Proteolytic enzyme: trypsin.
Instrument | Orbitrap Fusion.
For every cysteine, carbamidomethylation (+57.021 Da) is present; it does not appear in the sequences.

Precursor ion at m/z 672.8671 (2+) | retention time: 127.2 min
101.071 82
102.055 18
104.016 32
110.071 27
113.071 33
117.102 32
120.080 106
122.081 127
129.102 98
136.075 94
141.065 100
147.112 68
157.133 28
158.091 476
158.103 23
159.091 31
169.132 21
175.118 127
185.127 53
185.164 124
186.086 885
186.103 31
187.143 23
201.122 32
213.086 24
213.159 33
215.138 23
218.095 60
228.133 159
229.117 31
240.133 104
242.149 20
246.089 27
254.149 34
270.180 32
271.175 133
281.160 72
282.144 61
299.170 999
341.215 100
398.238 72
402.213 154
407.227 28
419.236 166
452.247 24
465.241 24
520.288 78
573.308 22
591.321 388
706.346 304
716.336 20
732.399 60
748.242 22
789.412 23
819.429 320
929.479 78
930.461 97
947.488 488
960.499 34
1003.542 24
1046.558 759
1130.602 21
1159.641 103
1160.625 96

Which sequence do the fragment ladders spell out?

The neutral mass calculated from the precursor m/z 672.8671 and charge 2+ is 1343.720 Da.

y ions in order from the C-terminus, measured from water plus a proton (19.018):
y1 175.118: +156.100 = R
y3 419.236: +244.118 = a gap that may be F + P, or L/I + M (this step gives no order)
y4 520.288: +101.052 = T
y5 591.321: +71.033 = A
y6 706.346: +115.025 = D
y7 819.429: +113.083 = L/I
y8 947.488: +128.059 = Q
y9 1046.558: +99.070 = V
y10 1159.641: +113.083 = L/I
Last y ion to whole peptide (MH+): 185.09 = a gap that may be A + N, or G + Q (this step gives no order)

b series, N-terminal residue first, counted from a proton (1.007):
b2 186.086: +185.079 = a gap that may be A + N, or G + Q (this step gives no order)
b3 299.170: +113.084 = L/I
b4 398.238: +99.068 = V

Sequence with mass gaps: [gap 185.079]LVQLDAT[gap 244.118]R. Leu and Ile weigh the same, so both are written L.

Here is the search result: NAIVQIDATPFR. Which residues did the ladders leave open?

- NA: calculated 185.080, observed 185.079
- PF: calculated 244.121, observed 244.118
The whole peptide comes to 1343.720 Da, against 1343.720 measured.

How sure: 99%
Fragment assignments: 101.071 -> Imm-Q, 120.080 -> Imm-F, 157.133 -> int(AI-CO), 158.091 -> a2, 175.118 -> y1, 185.127 -> int(AI), 185.164 -> int(IV-CO), 186.086 -> b2, 201.122 -> int(ID-CO), 213.159 -> int(IV), 228.133 -> int(VQ), 229.117 -> int(ID), 242.149 -> int(QI), 271.175 -> a3, 281.160 -> b3-H2O, 282.144 -> b3-NH3, 299.170 -> b3, 341.215 -> int(IVQ), 398.238 -> b4, 402.213 -> y3-NH3, 419.236 -> y3, 465.241 -> y8-H2O(2+), 520.288 -> y4, 573.308 -> y5-H2O, 591.321 -> y5, 706.346 -> y6, 819.429 -> y7, 929.479 -> y8-H2O, 930.461 -> y8-NH3, 947.488 -> y8, 1046.558 -> y9, 1159.641 -> y10